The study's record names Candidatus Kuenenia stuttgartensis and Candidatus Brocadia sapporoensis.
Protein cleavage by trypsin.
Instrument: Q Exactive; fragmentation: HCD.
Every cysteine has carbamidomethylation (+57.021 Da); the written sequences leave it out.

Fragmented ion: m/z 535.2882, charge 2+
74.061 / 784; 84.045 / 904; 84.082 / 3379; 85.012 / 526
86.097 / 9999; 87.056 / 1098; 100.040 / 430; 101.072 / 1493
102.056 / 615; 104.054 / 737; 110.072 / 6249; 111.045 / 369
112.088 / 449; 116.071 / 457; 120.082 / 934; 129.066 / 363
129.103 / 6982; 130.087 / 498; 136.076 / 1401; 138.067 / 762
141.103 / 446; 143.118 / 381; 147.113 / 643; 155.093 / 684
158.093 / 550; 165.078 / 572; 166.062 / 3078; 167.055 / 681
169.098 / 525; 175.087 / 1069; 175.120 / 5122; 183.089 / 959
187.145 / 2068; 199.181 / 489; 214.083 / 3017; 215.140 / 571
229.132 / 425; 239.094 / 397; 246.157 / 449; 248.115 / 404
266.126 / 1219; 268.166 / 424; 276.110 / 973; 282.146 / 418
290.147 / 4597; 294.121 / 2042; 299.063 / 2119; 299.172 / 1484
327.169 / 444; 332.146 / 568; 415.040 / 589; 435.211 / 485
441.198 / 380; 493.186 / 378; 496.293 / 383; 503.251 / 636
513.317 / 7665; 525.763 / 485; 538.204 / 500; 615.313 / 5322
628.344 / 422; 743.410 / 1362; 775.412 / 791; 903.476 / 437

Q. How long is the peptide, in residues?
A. Residues: 9.

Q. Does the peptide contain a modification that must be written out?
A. Yes, as follows: formylation on the N-terminus.

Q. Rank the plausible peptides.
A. [Formyl]-ANIKPLDDR
Reliability: fairly confident, 85%
Could also be: anything else - doubtful, 15%

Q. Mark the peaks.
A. 86.097 -> immonium L/I, 615.313 -> y5, 175.120 -> y1, 290.147 -> y2, 84.082 -> immonium K-NH3, 214.083 -> b2, 299.172 -> a3, 743.410 -> y6, 87.056 -> immonium N, 158.093 -> y1-NH3, 112.088 -> immonium R-NH3, 327.169 -> b3, 100.040 -> b1, 441.198 -> internal PLDD